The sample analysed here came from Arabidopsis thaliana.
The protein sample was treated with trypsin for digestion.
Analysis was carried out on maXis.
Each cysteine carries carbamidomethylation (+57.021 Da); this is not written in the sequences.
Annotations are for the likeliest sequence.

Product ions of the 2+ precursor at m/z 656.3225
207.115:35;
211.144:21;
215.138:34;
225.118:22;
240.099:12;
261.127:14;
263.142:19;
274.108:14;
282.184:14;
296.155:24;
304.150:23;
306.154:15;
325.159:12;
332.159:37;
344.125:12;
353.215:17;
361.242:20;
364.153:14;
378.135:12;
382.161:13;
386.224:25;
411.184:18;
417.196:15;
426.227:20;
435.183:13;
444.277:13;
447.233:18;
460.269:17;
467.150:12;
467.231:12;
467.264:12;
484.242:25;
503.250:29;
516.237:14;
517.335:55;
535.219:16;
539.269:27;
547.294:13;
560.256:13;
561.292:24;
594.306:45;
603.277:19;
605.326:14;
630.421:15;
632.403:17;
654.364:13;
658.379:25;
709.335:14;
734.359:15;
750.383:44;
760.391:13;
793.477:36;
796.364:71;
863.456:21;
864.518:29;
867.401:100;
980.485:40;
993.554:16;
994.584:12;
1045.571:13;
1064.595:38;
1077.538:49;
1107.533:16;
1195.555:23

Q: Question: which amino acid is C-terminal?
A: Lysine (K)

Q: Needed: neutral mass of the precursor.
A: 1310.630 Da = 2 × (m/z − 1.00728).

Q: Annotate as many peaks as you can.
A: 447.23 (y3) | 594.31 (y4) | 709.34 (y5) | 796.36 (y6) | 867.40 (y7) | 980.49 (y8) | 1077.54 (y9) | 539.27 (y9^2) | 332.16 (b3) | 207.12 (a2) | 484.24 (int(PLASD))

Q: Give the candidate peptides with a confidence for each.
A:
#1 SFPLASDFWNK, 99%

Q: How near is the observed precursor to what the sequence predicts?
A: Error in ppm: +0.7 (calculated m/z 656.3220).

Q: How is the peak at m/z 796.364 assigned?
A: Identity of m/z 796.364: y6 - the last 6 residues (SDFWNK), charge 1+.

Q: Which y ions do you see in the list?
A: y3, y4, y5, y6, y7, y8 and y9.

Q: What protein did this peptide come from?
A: Dymeclin (AT9943_LOCUS287, A0A7G2DPV3), residues 31 to 41; the same sequence is also encoded elsewhere (other genes: 3).